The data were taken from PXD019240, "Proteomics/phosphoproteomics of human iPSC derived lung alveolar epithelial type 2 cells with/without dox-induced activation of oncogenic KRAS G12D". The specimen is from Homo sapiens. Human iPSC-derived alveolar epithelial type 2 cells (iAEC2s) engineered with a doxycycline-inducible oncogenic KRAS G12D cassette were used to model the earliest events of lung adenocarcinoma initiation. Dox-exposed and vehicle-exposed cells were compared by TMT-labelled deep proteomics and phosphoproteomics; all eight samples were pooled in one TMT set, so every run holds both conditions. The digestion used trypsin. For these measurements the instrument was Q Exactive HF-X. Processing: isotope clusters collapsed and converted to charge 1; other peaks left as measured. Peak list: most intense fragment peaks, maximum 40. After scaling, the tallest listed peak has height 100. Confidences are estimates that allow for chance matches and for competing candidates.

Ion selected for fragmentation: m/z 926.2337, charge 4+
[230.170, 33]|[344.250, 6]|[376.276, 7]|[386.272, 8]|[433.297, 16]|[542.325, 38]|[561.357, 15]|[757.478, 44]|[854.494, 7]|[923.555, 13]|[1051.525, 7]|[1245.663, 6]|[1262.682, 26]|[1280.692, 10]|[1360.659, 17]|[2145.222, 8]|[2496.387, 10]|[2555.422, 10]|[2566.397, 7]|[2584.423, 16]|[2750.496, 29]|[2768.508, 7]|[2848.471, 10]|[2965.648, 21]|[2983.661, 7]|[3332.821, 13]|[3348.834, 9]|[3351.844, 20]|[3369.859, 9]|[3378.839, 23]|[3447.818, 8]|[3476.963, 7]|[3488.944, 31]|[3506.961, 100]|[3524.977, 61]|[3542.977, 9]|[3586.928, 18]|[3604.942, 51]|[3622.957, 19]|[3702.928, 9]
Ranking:
#1 (+229.16)-RSS(+79.97)PSARPPDVPGQQPQAAK(+229.16)SPS(+79.97)PVQGK(+229.16): favoured
#2 (+229.16)-RS(+79.97)SPSARPPDVPGQQPQAAK(+229.16)SPS(+79.97)PVQGK(+229.16): outside chance
#3 (+229.16)-RSSPS(+79.97)ARPPDVPGQQPQAAK(+229.16)SPS(+79.97)PVQGK(+229.16): outside chance
Species: Homo sapiens
Assigned peaks (first sequence):
230.170 cleaved tag
376.276 y1
386.272 b1
433.297 y2
542.325 b3-H3PO4
561.357 y3
757.478 y5
923.555 y7-H3PO4
1051.525 b7
1262.682 b10-H3PO4
1360.659 b10
2145.222 y17-H3PO4
2496.387 b20-H3PO4